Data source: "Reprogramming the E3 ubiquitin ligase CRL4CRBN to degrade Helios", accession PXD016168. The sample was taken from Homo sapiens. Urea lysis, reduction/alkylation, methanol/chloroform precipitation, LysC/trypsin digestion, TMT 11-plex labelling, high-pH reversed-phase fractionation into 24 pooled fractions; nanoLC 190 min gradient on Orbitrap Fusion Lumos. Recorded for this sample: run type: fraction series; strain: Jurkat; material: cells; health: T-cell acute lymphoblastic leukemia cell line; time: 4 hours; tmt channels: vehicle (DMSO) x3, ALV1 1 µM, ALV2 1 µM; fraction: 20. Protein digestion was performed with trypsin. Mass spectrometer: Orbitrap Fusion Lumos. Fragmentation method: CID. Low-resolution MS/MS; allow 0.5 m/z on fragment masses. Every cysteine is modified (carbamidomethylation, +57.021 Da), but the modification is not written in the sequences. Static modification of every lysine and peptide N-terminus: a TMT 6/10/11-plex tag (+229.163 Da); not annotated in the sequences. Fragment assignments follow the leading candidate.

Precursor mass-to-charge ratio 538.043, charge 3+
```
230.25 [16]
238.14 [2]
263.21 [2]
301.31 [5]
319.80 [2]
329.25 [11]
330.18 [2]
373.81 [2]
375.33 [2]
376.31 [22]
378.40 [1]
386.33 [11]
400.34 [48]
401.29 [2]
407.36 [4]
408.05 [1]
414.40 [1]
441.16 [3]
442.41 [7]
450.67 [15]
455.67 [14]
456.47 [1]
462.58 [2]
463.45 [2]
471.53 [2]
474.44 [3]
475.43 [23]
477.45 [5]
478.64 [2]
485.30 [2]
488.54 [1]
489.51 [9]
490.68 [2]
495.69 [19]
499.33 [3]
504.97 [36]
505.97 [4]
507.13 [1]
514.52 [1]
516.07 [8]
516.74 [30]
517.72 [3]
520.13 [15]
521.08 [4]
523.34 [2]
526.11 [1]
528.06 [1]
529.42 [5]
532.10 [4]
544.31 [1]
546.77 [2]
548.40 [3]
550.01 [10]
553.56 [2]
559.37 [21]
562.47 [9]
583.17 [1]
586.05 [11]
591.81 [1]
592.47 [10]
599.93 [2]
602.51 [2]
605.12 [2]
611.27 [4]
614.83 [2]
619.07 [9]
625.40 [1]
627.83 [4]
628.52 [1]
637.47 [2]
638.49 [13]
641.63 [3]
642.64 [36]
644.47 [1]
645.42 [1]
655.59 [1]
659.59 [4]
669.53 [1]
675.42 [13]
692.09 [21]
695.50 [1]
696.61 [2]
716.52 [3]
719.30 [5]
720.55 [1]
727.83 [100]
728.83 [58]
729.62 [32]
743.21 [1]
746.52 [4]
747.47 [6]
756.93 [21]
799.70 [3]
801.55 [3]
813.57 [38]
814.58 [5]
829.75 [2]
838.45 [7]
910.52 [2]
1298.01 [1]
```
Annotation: 376.31 is y1 | 489.51 is y2 | 602.51 is y3 | 659.59 is y4 | 716.52 is y5 | 813.57 is y6 | 407.36 is y6²⁺ | 586.05 is y7²⁺ | 642.64 is y8²⁺ | 329.25 is b1 | 442.41 is b2 | 799.70 is b3 | 400.34 is b3²⁺ | 477.45 is b5²⁺ | 562.47 is b7²⁺ | 619.07 is b8²⁺ | 301.31 is a1 | 490.68 is y2 M+1 | 814.58 is y6 M+1
ID: VLKPGGLLK
Match confidence: 99%
Monoisotopic mass: 1611.1056 Da
Share of listed intensity explained: 27%
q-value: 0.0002
Protein match: Ribosomal RNA-processing protein 8 (RRP8, O43159)
Residues: 381-389
Protein's organism: Homo sapiens